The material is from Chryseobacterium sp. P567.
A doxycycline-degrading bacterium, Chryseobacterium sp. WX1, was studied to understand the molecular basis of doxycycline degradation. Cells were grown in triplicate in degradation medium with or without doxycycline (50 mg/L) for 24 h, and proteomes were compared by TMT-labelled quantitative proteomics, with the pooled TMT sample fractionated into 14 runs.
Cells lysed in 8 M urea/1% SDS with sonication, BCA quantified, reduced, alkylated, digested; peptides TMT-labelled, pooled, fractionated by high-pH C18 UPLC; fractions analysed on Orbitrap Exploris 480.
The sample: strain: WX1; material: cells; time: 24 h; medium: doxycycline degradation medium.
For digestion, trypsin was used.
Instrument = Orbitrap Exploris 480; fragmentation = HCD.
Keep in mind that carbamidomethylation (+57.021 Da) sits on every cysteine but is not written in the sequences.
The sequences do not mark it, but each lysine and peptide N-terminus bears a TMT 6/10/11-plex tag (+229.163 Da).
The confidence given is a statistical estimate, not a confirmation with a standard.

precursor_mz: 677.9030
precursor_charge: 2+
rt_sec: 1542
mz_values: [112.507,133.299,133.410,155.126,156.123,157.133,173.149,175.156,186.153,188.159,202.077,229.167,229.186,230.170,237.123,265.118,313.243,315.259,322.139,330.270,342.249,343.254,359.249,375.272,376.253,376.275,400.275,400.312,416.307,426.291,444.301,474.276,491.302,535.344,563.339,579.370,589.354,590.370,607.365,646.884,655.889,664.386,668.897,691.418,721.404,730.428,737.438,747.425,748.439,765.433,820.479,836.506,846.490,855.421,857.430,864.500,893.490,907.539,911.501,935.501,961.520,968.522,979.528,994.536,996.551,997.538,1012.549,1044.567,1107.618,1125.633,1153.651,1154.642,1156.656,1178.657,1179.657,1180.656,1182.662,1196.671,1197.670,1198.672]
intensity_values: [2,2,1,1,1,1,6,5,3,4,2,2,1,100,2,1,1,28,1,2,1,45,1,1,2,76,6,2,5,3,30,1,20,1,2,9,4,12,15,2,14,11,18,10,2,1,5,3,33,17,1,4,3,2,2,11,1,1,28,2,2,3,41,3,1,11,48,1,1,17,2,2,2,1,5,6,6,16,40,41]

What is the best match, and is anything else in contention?
LTYGTVDK (high, 99%)

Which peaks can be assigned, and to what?
230.170 is whole tag | 376.275 is y1 | 1012.549 is y7 | 343.254 is b1 | 979.528 is b7 | 748.439 is y5 | 444.301 is b2 | 315.259 is a1 | 911.501 is y6 | 491.302 is y2 | 668.897 is precursor-18(2+) | 765.433 is b5 | 607.365 is b3 | 590.370 is y3 | 664.386 is b4 | 864.500 is b6 | 691.418 is y4 | 579.370 is a3 | 416.307 is a2 | 737.438 is a5 | 589.354 is b3-18 | 836.506 is a6 | 994.536 is y7-18 | 846.490 is b6-18 | 426.291 is b2-18 | 747.425 is b5-18 | 237.123 is internal TY-28 | 961.520 is b7-18 | 474.276 is y2-17 | 730.428 is y5-18 | 359.249 is y1-17 | 893.490 is y6-18 | 265.118 is internal TY | 322.139 is internal TYG

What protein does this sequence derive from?
Dipeptidyl-peptidase (AOB46_08840, A0A0N0IWX9, Chryseobacterium indologenes), residues 564 to 571; the same sequence is also encoded elsewhere (other genes: 5).